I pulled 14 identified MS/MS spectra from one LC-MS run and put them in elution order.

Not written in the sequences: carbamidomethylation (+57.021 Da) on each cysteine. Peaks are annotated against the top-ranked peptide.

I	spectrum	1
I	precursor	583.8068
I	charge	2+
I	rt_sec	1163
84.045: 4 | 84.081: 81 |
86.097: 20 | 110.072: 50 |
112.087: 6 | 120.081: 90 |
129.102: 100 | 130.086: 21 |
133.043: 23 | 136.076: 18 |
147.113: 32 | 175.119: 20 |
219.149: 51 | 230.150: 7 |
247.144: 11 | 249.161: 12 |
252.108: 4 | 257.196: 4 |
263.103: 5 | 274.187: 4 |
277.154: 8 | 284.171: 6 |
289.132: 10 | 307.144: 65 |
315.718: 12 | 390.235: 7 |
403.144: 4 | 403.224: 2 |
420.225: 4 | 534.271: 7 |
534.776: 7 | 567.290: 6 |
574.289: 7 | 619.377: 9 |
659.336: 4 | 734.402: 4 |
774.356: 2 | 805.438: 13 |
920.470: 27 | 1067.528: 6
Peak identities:
  147.113 y(1) +K
  390.235 y(3) +KD
  619.377 y(5) +TK
  734.402 y(6) +D
  805.438 y(7) +A
  403.224 y(7)++
  920.470 y(8) +D
  1067.528 y(9) +F
  534.271 y(9)++
  247.144 b(2) +VF
  129.102 y(1)-H2O
  130.086 y(1)-NH3
  219.149 a(2)
  403.144 DADT internal
  84.081 Imm-K-NH3
  120.081 Imm-F
  534.776 y(9)++ iso1
Rank 1: VFDADTKKDK (prob. 99%)
Modifications: none
Calculated mass: 1165.5979 Da
Cleavages seen: 7 of 9

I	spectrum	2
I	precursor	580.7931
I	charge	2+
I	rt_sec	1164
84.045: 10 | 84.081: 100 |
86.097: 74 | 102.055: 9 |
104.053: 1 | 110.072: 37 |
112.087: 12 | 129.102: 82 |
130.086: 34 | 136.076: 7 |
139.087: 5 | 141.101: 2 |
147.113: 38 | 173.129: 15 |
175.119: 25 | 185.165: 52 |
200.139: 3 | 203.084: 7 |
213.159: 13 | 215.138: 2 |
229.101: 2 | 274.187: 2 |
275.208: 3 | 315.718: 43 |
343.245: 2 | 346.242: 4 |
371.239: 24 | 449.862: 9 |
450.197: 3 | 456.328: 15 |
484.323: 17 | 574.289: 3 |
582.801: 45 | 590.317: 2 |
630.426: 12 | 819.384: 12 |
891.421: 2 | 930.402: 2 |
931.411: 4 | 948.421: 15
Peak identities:
  147.113 y(1) +K
  275.208 y(2) +K
  346.242 y(3) +A
  590.317 y(5) +DE
  819.384 y(7) +ND
  948.421 y(8) +E
  213.159 b(2) +VL
  129.102 y(1)-H2O
  130.086 y(1)-NH3
  930.402 y(8)-H2O
  931.411 y(8)-NH3
  185.165 a(2)
  84.045 Imm-E-H2O
  84.081 Imm-K-NH3
  86.097 Imm-L/I
  102.055 Imm-E
Rank 1: VLENDDEAKK (prob. 99%)
Modifications: none
Calculated mass: 1159.5721 Da
Cleavages seen: 6 of 9

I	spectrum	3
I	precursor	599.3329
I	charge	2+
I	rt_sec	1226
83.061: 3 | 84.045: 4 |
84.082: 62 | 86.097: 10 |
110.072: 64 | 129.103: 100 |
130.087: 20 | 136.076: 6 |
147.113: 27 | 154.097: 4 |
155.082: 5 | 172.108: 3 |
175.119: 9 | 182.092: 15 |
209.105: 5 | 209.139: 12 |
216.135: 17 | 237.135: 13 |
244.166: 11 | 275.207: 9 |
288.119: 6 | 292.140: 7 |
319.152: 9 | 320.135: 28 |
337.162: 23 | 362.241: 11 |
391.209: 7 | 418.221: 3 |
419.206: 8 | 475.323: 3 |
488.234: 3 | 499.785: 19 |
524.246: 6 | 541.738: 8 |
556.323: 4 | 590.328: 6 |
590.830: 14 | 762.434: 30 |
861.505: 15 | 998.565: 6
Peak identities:
  147.113 y(1) +K
  275.207 y(2) +K
  362.241 y(3) +S
  475.323 y(4) +L
  762.434 y(7) +SAE
  861.505 y(8) +V
  998.565 y(9) +H
  499.785 y(9)++
  337.162 b(3) +QAH
  129.103 y(1)-H2O
  130.087 y(1)-NH3
  182.092 b(2)-H2O
  319.152 b(3)-H2O
  320.135 b(3)-NH3
  418.221 b(4)-H2O
  419.206 b(4)-NH3
  172.108 a(2)
  590.328 p-H2O++
  209.105 AH internal
  209.139 HV-CO internal
  216.135 SK internal
  237.135 HV internal
  288.119 SAE internal
  84.045 Imm-E-H2O
  84.082 Imm-K-NH3
  86.097 Imm-L/I
  110.072 Imm-H
Rank 1: QAHVSAELSKK (prob. 99%)
Modifications: none
Calculated mass: 1196.6513 Da
Cleavages seen: 7 of 10

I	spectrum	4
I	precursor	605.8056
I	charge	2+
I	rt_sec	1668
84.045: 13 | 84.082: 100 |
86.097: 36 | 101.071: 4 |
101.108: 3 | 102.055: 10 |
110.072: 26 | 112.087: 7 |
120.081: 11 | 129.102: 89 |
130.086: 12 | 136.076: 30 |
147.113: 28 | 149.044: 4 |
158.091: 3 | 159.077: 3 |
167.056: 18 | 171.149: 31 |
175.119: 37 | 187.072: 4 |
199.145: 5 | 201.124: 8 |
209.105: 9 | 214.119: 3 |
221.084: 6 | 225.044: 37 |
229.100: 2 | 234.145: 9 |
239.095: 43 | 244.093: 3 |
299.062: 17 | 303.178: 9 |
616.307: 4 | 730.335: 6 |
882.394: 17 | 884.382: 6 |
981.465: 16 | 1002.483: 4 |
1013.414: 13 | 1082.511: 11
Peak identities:
  175.119 y(1) +R
  882.394 y(8)
  981.465 y(9) +V
  1082.511 y(10) +T
  158.091 y(1)-NH3
  101.108 a(1)
  84.045 Imm-E-H2O
  84.082 Imm-K-NH3
  102.055 Imm-E
  112.087 Imm-R-NH3
  120.081 Imm-F
Rank 1: KTVSASGEEFR (prob. 90%)
Modifications: none
Calculated mass: 1209.5990 Da
Cleavages seen: 4 of 10

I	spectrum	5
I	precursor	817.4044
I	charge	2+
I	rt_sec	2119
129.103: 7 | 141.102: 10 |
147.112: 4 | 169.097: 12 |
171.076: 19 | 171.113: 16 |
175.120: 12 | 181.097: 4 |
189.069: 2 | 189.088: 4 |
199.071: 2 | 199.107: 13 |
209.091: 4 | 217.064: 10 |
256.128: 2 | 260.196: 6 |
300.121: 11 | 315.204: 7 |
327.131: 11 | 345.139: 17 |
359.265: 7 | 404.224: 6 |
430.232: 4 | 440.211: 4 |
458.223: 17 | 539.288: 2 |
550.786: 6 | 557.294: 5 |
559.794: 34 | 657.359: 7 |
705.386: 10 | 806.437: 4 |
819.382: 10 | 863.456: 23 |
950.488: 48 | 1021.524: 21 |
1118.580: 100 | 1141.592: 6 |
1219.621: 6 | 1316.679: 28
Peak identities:
  175.120 y(1) +R
  404.224 y(3) +TQ
  705.386 y(6) +STI
  806.437 y(7) +T
  863.456 y(8) +G
  950.488 y(9) +S
  1021.524 y(10) +A
  1118.580 y(11) +P
  559.794 y(11)++
  1219.621 y(12) +T
  1316.679 y(13) +P
  189.088 b(2) +TS
  550.786 y(11)-H2O++
  171.076 b(2)-H2O
  300.121 b(3)-H2O
  141.102 PA-CO internal
  169.097 PA internal
  171.113 PT-CO internal
  181.097 PT-H2O internal
  199.107 PT internal
  256.128 PAS internal
Rank 1: TSEPTPASGTSTITQR (prob. 99%)
Modifications: none
Calculated mass: 1632.7955 Da
Cleavages seen: 11 of 15

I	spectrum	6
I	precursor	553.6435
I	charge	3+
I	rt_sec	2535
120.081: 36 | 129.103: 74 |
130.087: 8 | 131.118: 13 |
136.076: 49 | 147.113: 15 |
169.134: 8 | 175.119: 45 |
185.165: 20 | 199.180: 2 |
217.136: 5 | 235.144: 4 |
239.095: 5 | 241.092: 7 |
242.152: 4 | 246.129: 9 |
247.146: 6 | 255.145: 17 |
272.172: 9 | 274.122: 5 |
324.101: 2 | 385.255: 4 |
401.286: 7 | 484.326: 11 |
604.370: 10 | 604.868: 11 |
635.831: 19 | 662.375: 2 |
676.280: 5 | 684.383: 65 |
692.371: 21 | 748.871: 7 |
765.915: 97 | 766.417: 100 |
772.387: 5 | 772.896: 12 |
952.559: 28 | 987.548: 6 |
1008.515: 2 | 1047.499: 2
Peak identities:
  175.119 y(1) +R
  272.172 y(2) +P
  385.255 y(3) +L
  484.326 y(4) +V
  952.559 y(9)
  604.370 y(11)++ +VR
  684.383 y(12)++ +C
  765.915 y(13)++ +Y
  255.145 y(2)-NH3
  324.101 YC internal
  136.076 Imm-Y
  604.868 y(11)++ iso1
  766.417 y(13)++ iso1
Rank 1: KYCVRPNTGVVLPR (prob. 99%)
Modifications: only the fixed ones
Calculated mass: 1657.9086 Da
Cleavages seen: 8 of 13

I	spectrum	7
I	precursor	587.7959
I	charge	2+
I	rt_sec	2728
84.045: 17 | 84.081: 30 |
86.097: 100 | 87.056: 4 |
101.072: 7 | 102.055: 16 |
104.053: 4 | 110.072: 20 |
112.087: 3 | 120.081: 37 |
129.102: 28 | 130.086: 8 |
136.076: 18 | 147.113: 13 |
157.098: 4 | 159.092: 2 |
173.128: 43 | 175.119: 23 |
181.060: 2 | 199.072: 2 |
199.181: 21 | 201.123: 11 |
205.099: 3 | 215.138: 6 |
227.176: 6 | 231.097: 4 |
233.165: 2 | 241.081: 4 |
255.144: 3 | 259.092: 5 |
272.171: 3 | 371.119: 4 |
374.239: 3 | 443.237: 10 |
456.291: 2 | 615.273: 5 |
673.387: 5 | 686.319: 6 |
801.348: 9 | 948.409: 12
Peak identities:
  175.119 y(1) +R
  272.171 y(2) +P
  443.237 y(4) +GN
  686.319 y(6) +QD
  801.348 y(7) +D
  948.409 y(8) +F
  227.176 b(2) +IL
  374.239 b(3) +F
  255.144 y(2)-NH3
  199.181 a(2)
  84.045 Imm-Q-NH3
  86.097 Imm-L/I
  87.056 Imm-N
  101.072 Imm-Q
  112.087 Imm-R-NH3
  120.081 Imm-F
Rank 1: ILFDQDGNPR (prob. 99%)
Modifications: none
Calculated mass: 1173.5778 Da
Cleavages seen: 6 of 9

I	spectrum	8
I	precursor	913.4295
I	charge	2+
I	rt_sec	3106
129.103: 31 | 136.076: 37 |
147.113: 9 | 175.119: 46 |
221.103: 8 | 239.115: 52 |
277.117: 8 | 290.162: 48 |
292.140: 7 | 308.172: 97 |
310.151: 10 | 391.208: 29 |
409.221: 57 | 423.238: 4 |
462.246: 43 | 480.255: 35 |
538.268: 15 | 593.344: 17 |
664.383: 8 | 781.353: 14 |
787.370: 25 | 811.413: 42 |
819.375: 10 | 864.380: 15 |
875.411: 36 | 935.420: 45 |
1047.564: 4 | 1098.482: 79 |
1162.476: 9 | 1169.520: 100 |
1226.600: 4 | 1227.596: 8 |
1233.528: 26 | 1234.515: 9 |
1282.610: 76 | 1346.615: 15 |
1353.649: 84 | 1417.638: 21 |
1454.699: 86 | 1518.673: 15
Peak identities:
  175.119 y(1) +R
  538.268 y(4) +EFS
  781.353 y(6) +NE
  1162.476 y(9) +YAM[+15.9949]
  1233.528 y(10) +A
  1346.615 y(11) +L
  1518.673 y(13) +TA
  308.172 b(3) +AVH
  409.221 b(4) +T
  480.255 b(5) +A
  593.344 b(6) +L
  664.383 b(7) +A
  1417.638 b(13)
  935.420 y(8)-CH4SO
  1098.482 y(9)-CH4SO
  1169.520 y(10)-CH4SO
  1282.610 y(11)-CH4SO
  1353.649 y(12)-CH4SO
  1454.699 y(13)-CH4SO
  819.375 y(14)-H2O++
  290.162 b(3)-H2O
  391.208 b(4)-H2O
  462.246 b(5)-H2O
  221.103 HT-H2O internal
  239.115 HT internal
  277.117 EF internal
  292.140 HTA-H2O internal
  310.151 HTA internal
  423.238 HTAL internal
  136.076 Imm-Y
Rank 1: AVHTALAYAM[+15.9949]NEEFSR (prob. 99%)
Modifications: oxidation on M10
Calculated mass: 1824.8465 Da
Cleavages seen: 9 of 15

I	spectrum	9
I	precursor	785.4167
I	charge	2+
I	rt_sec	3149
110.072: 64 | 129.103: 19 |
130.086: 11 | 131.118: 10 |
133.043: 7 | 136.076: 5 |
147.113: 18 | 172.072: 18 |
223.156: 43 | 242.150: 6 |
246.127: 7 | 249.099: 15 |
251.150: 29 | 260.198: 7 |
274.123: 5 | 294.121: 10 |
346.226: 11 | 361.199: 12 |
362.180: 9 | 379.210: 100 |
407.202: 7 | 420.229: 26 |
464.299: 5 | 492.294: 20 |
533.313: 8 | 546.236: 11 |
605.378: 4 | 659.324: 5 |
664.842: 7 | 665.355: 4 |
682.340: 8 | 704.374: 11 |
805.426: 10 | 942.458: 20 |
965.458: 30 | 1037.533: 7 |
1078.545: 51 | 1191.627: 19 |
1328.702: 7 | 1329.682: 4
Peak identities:
  147.113 y(1) +K
  260.198 y(2) +I
  420.229 y(3) +C
  533.313 y(4) +L
  704.374 y(6) +GN
  805.426 y(7) +T
  965.458 y(8) +C
  1078.545 y(9) +I
  1191.627 y(10) +I
  664.842 y(11)++ +H
  242.150 b(2) +IQ
  379.210 b(3) +H
  492.294 b(4) +I
  605.378 b(5) +I
  129.103 y(1)-H2O
  130.086 y(1)-NH3
  361.199 b(3)-H2O
  362.180 b(3)-NH3
  464.299 a(4)
  172.072 GN internal
  223.156 HI-CO internal
  246.127 IC-CO internal
  251.150 HI internal
  274.123 IC internal
  110.072 Imm-H
  133.043 Imm-C(cam)
Rank 1: IQHIICTGNLCIK (prob. 99%)
Modifications: only the fixed ones
Calculated mass: 1568.8167 Da
Cleavages seen: 10 of 12

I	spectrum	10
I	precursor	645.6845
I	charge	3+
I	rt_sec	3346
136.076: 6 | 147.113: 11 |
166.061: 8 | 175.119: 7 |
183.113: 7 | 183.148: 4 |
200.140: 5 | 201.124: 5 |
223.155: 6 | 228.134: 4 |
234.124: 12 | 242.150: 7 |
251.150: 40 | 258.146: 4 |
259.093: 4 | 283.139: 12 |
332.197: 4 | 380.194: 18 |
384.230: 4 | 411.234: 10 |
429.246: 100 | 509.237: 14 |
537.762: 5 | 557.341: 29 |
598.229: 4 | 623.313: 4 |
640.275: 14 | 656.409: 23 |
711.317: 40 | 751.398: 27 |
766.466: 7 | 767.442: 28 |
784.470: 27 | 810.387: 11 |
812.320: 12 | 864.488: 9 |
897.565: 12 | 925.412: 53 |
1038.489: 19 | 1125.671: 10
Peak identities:
  147.113 y(1) +K
  332.197 y(3) +GQ
  429.246 y(4) +P
  557.341 y(5) +K
  656.409 y(6) +V
  784.470 y(7) +Q
  897.565 y(8) +I
  1125.671 y(10) +DL
  251.150 b(2) +LH
  380.194 b(3) +E
  509.237 b(4) +E
  640.275 b(5) +M
  711.317 b(6) +A
  810.387 b(7) +V
  925.412 b(8) +D
  1038.489 b(9) +L
  258.146 y(2)-NH3
  411.234 y(4)-H2O
  767.442 y(7)-NH3
  384.230 y(7)-NH3++
  223.155 a(2)
  200.140 QV-CO internal
  228.134 QV internal
  242.150 IQ internal
  259.093 EE internal
  283.139 PGQ internal
Rank 1: LHEEMAVDLIQVKPGQK (prob. 99%)
Modifications: none
Calculated mass: 1934.0295 Da
Cleavages seen: 14 of 16

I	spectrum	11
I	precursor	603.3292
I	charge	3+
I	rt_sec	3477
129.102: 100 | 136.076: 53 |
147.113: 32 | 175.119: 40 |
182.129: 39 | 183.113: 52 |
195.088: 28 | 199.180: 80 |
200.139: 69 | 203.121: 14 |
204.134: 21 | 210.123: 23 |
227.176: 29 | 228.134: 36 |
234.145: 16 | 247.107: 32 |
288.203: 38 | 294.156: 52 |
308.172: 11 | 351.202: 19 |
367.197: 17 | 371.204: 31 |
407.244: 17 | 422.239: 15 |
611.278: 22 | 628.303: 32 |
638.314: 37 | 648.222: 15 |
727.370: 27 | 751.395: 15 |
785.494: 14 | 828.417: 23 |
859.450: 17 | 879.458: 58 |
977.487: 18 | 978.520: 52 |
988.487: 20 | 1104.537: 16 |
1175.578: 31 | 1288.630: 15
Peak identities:
  147.113 y(1) +K
  234.145 y(2) +S
  371.204 y(3) +H
  628.303 y(5) +QE
  727.370 y(6) +V
  828.417 y(7) +T
  1104.537 y(9) +FE
  1175.578 y(10) +A
  1288.630 y(11) +L
  227.176 b(2) +LL
  129.102 y(1)-H2O
  611.278 y(5)-NH3
  199.180 a(2)
  294.156 VGH internal
  308.172 GHL internal
Rank 1: LLVGHLAFETVQEHSK (prob. 99%)
Modifications: none
Calculated mass: 1806.9628 Da
Cleavages seen: 10 of 15

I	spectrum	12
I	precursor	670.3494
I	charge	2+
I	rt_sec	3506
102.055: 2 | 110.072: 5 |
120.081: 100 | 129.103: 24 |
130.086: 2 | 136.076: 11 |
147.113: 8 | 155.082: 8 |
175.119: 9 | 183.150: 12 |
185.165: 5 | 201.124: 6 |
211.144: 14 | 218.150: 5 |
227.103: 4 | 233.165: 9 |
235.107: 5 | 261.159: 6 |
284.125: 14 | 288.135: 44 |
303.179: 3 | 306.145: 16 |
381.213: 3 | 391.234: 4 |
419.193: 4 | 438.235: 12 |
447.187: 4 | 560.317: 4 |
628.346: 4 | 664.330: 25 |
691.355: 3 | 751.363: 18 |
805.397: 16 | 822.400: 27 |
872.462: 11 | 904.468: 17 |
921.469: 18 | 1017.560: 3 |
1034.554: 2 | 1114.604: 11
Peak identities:
  147.113 y(1) +K
  218.150 y(2) +A
  381.213 y(3) +Y
  438.235 y(4) +G
  664.330 y(6) +PE
  751.363 y(7) +S
  822.400 y(8) +A
  921.469 y(9) +V
  1034.554 y(10) +L
  306.145 b(3) +ASF
  129.103 y(1)-H2O
  130.086 y(1)-NH3
  201.124 y(2)-NH3
  288.135 b(3)-H2O
  227.103 PE internal
  233.165 FL-CO internal
  235.107 SF internal
  261.159 FL internal
  284.125 PEG internal
  447.187 PEGY internal
  102.055 Imm-E
  120.081 Imm-F
  136.076 Imm-Y
Rank 1: ASFLVASPEGYAK (prob. 99%)
Modifications: none
Calculated mass: 1338.6820 Da
Cleavages seen: 9 of 12

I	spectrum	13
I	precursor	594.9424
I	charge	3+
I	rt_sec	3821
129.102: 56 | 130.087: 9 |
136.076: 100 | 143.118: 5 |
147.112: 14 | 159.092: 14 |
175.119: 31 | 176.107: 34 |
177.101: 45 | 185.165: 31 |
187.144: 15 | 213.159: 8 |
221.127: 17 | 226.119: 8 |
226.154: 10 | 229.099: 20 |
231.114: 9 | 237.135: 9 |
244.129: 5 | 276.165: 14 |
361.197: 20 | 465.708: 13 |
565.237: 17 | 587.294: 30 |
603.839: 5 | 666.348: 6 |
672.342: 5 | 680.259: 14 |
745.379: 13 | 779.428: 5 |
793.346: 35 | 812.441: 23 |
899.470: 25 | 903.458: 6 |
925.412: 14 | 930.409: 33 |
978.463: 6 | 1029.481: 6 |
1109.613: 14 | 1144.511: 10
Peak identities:
  175.119 y(1) +R
  276.165 y(2) +T
  565.237 y(4) +CE
  680.259 y(5) +D
  793.346 y(6) +L
  930.409 y(7) +H
  465.708 y(7)++
  1029.481 y(8) +V
  1144.511 y(9) +D
  177.101 a(2)
  237.135 VH internal
  136.076 Imm-Y
Rank 1: GFYGTIDVHLDCETR (prob. 99%)
Modifications: only the fixed ones
Calculated mass: 1781.8043 Da
Cleavages seen: 8 of 14

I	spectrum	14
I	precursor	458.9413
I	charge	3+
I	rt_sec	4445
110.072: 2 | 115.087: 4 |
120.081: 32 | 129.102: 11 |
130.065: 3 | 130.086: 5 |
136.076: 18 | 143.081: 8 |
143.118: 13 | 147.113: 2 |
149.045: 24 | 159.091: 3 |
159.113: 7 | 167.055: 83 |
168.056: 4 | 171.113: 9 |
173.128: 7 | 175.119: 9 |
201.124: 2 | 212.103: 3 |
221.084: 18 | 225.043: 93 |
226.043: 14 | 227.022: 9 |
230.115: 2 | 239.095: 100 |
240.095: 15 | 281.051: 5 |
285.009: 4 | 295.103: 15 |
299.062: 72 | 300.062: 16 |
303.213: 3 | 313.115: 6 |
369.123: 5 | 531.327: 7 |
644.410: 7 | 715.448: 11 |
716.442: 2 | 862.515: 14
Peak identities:
  147.113 y(1) +K
  303.213 y(2) +R
  531.327 y(4) +ID
  644.410 y(5) +I
  715.448 y(6) +A
  862.515 y(7) +F
  171.113 b(2) +VA
  129.102 y(1)-H2O
  130.086 y(1)-NH3
  143.118 a(2)
  120.081 Imm-F
Rank 1: VAAASIFAIIDRK (prob. 99%)
Modifications: none
Calculated mass: 1373.8031 Da
Cleavages seen: 7 of 12

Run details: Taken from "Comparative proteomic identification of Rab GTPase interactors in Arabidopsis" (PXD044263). organism=Arabidopsis thaliana. Sample details: strain: Col-0; material: roots; treatment: naphthyl acetic acid; dose: 5 µM; time: 3 days after treatment (17 days growth); medium: 0.3x Murashige and Skoog, 1% sucrose, liquid; extract: anti-GFP co-immunoprecipitation of crosslinked microsomes. Digestion: trypsin. Spectra from Q Exactive.